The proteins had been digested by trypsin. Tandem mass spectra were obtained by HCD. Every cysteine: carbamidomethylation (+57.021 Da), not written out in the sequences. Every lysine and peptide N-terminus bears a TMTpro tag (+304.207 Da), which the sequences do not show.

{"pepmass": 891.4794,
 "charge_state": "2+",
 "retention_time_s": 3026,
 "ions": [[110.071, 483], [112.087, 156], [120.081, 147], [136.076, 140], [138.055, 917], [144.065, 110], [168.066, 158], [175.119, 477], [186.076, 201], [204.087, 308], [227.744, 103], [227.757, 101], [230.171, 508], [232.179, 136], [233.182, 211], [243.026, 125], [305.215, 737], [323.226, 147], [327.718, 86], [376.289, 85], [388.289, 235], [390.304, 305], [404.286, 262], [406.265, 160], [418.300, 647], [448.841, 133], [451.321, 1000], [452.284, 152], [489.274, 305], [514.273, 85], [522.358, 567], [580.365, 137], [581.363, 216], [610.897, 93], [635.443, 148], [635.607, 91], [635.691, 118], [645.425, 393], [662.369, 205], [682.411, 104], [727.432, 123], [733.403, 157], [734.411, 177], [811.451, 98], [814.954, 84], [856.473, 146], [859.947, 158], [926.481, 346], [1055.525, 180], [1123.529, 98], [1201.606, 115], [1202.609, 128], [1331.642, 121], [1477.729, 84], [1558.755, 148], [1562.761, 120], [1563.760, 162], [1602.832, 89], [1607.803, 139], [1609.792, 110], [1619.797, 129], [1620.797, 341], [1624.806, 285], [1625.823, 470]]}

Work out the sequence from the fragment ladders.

At charge 2+, a precursor m/z of 891.4794 gives a neutral mass of 1780.944 Da.

y series, C-terminal residue first, counted from water plus a proton (19.018):
y1 451.321: +432.303 = K(+304.21)
y2 580.365: +129.044 = E
y3 727.432: +147.067 = F
y4 856.473: +129.041 = E
Subtract the last y ion from the whole peptide (MH+): 925.48 = residues left unassigned

Here is the b series, read from the N-terminus and starting from a proton (1.007):
b1 418.300: +417.293 = L/I with the terminal +304.21
b2 581.363: +163.063 = Y
b3 682.411: +101.048 = T
b4 811.451: +129.040 = E
b5 926.481: +115.030 = D
b6 1055.525: +129.044 = E
b8 1331.642: +276.117 = a gap consistent with E + F
Taking water and the last b ion from MH+ leaves 432.30 = K(+304.21)

Peptide: LYTEDEFEK | calculated mass: 1780.938 Da. Note that the steps do not separate L from I.

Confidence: 0.99
Fragment assignments: 451.321 y1 | 580.365 y2 | 727.432 y3 | 856.473 y4 | 418.300 b1 | 581.363 b2 | 682.411 b3 | 811.451 b4 | 926.481 b5 | 1055.525 b6 | 1331.642 b8 | 390.304 a1 | 120.081 imm. F | 136.076 imm. Y | 305.215 cleaved tag